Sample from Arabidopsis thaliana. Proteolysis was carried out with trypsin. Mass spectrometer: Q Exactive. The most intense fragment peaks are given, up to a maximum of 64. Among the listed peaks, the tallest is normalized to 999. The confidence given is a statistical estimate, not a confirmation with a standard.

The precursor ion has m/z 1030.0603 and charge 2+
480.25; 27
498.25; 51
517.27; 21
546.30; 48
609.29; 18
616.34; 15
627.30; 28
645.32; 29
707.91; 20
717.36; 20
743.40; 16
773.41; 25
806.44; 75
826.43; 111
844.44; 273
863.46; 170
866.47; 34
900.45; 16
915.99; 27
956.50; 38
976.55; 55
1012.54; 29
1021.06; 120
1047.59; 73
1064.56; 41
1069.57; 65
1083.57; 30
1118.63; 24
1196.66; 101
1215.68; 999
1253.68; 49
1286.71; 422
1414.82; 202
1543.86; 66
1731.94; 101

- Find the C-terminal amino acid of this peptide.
  K = lysine.

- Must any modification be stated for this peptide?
  No, nothing to report.

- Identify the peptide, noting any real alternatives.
  EVVSTEKAPAALGPYSQAIK (prob. 99%)

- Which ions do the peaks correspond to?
  1215.68: y12
1286.71: y13
844.44: b8
1414.82: y14
863.46: y8
1021.06: parent-H2O(2+)
826.43: b8-H2O
1196.66: b12
1731.94: y17
806.44: y7
1047.59: y10
1543.86: y15
976.55: y9
1253.68: b13
866.47: y17(2+)
1083.57: b11
645.32: b6
1012.54: b10
627.30: b6-H2O
915.99: y18(2+)
773.41: b7
1118.63: y11
707.91: y14(2+)
900.45: b18(2+)